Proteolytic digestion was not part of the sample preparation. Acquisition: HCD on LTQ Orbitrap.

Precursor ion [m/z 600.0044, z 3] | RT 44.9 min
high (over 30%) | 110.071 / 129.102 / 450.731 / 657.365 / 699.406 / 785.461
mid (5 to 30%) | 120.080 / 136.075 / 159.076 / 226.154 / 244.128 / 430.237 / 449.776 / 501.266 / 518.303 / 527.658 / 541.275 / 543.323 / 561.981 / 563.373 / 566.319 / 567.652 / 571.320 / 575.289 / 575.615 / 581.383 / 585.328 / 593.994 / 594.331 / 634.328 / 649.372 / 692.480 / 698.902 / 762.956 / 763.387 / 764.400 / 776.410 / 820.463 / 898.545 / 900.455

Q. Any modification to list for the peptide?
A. None to report.

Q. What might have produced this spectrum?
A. TGDKVYVHLKNLASRP
How sure: 99%

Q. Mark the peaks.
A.
ion	m/z
y6	657.365
y7	785.461
Imm-H	110.071
b8^2	450.731
y12^2 iso1	699.406
y12^2	698.902
p-17^3	594.331
Imm-Y	136.075
y11^2	649.372
y8	898.545
y9^2	518.303
b7	763.387
y4	430.237
b10^2	571.320
b8	900.455
y5	543.323
y14^2	820.463
internal-DK	244.128
y15^3	566.319
y13^2	762.956
b5	501.266
p-18^3	593.994
y8^2	449.776
b2	159.076